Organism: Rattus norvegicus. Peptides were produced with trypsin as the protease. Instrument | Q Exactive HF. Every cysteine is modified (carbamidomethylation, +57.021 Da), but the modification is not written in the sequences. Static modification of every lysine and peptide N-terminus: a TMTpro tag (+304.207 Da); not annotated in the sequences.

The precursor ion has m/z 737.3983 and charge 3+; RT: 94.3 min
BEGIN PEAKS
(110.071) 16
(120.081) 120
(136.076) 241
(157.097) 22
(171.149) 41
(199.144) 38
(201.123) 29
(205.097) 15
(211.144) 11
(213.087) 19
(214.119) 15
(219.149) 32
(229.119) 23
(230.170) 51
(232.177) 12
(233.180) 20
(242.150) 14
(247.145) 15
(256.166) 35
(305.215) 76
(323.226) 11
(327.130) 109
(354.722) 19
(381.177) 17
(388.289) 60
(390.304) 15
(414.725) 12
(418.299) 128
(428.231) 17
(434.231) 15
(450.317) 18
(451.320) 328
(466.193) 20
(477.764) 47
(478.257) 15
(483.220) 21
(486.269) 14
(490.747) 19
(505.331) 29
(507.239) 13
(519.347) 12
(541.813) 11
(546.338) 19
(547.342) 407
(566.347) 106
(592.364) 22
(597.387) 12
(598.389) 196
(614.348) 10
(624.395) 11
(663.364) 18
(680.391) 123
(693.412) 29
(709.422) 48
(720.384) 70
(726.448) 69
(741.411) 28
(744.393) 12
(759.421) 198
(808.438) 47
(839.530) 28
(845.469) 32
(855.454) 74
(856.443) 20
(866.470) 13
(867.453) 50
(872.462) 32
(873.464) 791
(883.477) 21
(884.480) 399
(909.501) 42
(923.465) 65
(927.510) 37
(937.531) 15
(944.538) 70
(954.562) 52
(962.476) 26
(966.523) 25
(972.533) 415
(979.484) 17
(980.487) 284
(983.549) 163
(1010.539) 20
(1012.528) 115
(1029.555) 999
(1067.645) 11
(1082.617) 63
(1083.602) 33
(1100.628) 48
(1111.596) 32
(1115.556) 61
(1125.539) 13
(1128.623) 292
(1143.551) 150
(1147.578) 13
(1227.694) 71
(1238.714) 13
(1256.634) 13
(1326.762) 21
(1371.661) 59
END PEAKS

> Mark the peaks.
y1 = 451.320, y2 = 598.389, y3 = 726.448, y4 = 839.530, y5 = 954.562, y6 = 1067.645, b1 = 418.299, b2 = 505.331, b3 = 592.364, b4 = 693.412, b5 = 808.438, b6 = 923.465, b7 = 980.487, b8 = 1143.551, b9 = 1256.634, b10 = 1371.661, y3-17 = 709.422, y5-17 = 937.531, b7-18 = 962.476, b8-18 = 1125.539, a1 = 390.304, a8 = 1115.556, imm F = 120.081, imm Y = 136.076, tag ion = 305.215

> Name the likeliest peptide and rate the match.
{"LSSTDDGYIDLQFK": "near certain"}

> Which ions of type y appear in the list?
y1, y2, y3, y4, y5 and y6.

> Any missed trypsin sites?
Missed cleavages: none.

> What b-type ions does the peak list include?
b1, b2, b3, b4, b5, b6, b7, b8, b9 and b10.